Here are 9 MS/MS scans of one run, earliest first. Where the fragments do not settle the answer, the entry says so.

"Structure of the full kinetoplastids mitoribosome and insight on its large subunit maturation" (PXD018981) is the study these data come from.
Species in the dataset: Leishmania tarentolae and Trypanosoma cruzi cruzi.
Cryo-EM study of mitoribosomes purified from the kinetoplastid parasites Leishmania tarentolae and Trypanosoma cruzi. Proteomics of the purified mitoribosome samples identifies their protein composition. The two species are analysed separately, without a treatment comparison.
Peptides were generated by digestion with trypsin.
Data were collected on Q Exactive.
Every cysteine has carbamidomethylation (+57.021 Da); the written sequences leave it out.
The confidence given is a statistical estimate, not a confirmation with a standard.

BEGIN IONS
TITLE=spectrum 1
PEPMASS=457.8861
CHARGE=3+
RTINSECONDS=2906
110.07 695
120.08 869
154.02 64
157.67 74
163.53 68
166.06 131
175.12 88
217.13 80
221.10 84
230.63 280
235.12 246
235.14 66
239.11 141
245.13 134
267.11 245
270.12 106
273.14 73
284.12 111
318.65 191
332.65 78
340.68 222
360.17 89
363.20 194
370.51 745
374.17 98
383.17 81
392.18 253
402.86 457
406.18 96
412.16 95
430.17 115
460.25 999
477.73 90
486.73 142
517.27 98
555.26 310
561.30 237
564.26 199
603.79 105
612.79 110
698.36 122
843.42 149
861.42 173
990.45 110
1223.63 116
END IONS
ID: FPHEYHTPTSR (confident, 99%)
Calculated mass: 1370.6367 Da
Error: -0.2 ppm
Ion assignments:
y1 175.12
y3 363.20
y4 460.25
y4²⁺ 230.63
y5 561.30
y6 698.36
y7 861.42
y8 990.45
y9²⁺ 564.26
y10²⁺ 612.79
b2 245.13
b6²⁺ 406.18
y6-H2O²⁺ 340.68
y7-H2O 843.42
y8-H2O²⁺ 486.73
y9-H2O²⁺ 555.26
y10-H2O²⁺ 603.79
a2 217.13
HT-H2O internal 221.10
PH internal 235.12
HT internal 239.11
HE internal 267.11
HEY-H2O internal 412.16
HEY internal 430.17
immonium H 110.07
immonium F 120.08

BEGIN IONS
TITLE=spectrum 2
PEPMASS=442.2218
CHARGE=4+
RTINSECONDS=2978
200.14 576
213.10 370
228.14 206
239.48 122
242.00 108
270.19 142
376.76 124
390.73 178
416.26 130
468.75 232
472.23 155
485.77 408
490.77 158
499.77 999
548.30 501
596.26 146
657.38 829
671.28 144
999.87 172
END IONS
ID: RIAEAARTEPPETMHG (fairly confident, 90%)
Calculated mass: 1764.8577 Da
Error: +0.2 ppm
Protein match: Uncharacterized protein (C3747_241g28, A0A2V2VTG8)
Ion assignments:
y2 213.10
y6 671.28
b2 270.19
b9²⁺ 499.77
b10²⁺ 548.30
b9-H2O²⁺ 490.77

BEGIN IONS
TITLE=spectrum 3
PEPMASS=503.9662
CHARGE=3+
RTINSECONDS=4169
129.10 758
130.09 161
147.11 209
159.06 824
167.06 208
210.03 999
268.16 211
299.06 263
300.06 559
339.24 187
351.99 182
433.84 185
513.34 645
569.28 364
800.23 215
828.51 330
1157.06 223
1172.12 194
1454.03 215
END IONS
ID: KVGM(+15.99)HITTIPIGVK (fairly confident, 90%)
Calculated mass: 1508.8749 Da
Error: +1.3 ppm
Ion assignments:
y1 147.11
y5 513.34
y8 828.51
b5 569.28
y1-H2O 129.10
y1-NH3 130.09
b3-NH3 268.16

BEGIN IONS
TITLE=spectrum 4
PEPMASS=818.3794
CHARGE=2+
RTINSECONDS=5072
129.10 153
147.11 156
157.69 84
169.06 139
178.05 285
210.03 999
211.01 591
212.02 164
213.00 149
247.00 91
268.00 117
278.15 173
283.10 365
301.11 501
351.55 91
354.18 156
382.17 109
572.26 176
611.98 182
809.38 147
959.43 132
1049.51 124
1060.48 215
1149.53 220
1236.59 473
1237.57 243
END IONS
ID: EGNVSTNSFKYMMK (fairly confident, 90%)
Calculated mass: 1634.7433 Da
Error: +0.6 ppm
Ion assignments:
y1 147.11
y2 278.15
y4 572.26
y9 1149.53
y10 1236.59
b3 301.11
y1-H2O 129.10
b2-H2O 169.06
b3-H2O 283.10
b4-H2O 382.17
precursor-H2O²⁺ 809.38

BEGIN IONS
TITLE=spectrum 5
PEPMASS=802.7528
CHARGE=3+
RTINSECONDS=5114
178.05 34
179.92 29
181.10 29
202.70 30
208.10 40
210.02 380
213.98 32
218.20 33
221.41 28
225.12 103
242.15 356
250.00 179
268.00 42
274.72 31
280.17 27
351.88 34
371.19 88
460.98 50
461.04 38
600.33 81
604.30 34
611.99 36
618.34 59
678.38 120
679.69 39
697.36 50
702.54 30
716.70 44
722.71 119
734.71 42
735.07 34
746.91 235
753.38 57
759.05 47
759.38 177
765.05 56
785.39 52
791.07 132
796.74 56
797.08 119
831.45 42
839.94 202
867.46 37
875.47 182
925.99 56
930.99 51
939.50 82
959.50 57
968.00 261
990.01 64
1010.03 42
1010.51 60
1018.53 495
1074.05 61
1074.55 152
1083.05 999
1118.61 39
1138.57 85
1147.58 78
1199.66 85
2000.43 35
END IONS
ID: LQETGQAWHRPINKEAVSRW (confident, 99%)
Calculated mass: 2405.2353 Da
Error: +0.5 ppm
Ion assignments:
y2²⁺ 181.10
y5 618.34
y7 875.47
y10 1199.66
y10²⁺ 600.33
y11²⁺ 678.38
y12²⁺ 746.91
y13²⁺ 839.94
y15²⁺ 939.50
y16²⁺ 968.00
y17²⁺ 1018.53
y18²⁺ 1083.05
y19³⁺ 765.05
b2 242.15
b3 371.19
b10²⁺ 604.30
y15-NH3²⁺ 930.99
y16-NH3²⁺ 959.50
y18-H2O²⁺ 1074.05
y18-NH3²⁺ 1074.55
y19-NH3²⁺ 1138.57
b2-NH3 225.12
precursor-H2O³⁺ 796.74
precursor-NH3³⁺ 797.08

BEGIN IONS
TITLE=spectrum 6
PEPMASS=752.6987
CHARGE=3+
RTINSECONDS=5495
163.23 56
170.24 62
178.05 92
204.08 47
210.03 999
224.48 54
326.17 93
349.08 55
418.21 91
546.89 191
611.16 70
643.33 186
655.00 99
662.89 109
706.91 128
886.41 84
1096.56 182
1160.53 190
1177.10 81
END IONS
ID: ALTPHPDGNEGAPLDQPQWGR (tentative, 60%)
Ion assignments:
y3 418.21
y5 643.33
y7 886.41
y9 1096.56
b12 1160.53
PLD internal 326.17

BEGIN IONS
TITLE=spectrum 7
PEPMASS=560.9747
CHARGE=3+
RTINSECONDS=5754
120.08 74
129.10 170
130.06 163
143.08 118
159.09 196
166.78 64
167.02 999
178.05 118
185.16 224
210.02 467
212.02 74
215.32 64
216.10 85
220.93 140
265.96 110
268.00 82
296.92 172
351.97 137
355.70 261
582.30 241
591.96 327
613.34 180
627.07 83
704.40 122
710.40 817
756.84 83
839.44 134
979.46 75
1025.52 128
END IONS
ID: LVDKTVWEPFYRK (fairly confident, 90%)
Calculated mass: 1679.9035 Da
Error: -0.7 ppm
Ion assignments:
y4 613.34
y5 710.40
y5²⁺ 355.70
y6 839.44
y7 1025.52
y1-H2O 129.10
a2 185.16
immonium F 120.08
immonium W 159.09

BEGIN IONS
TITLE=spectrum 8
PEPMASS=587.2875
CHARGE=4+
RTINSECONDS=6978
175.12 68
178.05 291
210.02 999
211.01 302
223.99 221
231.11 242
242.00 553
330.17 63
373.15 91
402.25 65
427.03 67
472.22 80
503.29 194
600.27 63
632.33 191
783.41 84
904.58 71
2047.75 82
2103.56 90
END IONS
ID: QFDVQYNIFHHDAVETLNR (fairly confident, 90%)
Calculated mass: 2345.1189 Da
Error: +0.9 ppm
Ion assignments:
y1 175.12
y3 402.25
y4 503.29
y5 632.33
y13²⁺ 783.41
b3-H2O 373.15
b4-H2O 472.22
b5-H2O 600.27
VET internal 330.17

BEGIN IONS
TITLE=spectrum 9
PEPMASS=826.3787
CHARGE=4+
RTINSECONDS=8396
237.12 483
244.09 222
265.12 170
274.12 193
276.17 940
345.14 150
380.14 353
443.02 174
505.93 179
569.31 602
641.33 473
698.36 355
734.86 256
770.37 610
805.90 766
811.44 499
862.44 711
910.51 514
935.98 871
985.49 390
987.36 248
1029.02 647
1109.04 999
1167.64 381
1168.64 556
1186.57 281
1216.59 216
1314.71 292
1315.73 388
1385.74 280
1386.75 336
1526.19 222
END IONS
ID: YTDFEDTDVCSVFLAAAERAVDADLHDTR (fairly confident, 90%)
Calculated mass: 3301.4834 Da
Error: +0.7 ppm
Ion assignments:
y2 276.17
y5 641.33
y13²⁺ 734.86
y14²⁺ 770.37
y15²⁺ 805.90
y16²⁺ 862.44
y17²⁺ 935.98
y19²⁺ 1029.02
y20²⁺ 1109.04
b2 265.12
b3 380.14
b8 987.36
a2 237.12
Apparently also in the isolation window: NETLEKGEGIDWGTAEALAFGSLVLEGTHVR/4 at m/z 825.67, with b2 244.09, y5 569.31, y6 698.36, y7 811.44, y8 910.51, y11 1167.64, y12 1314.71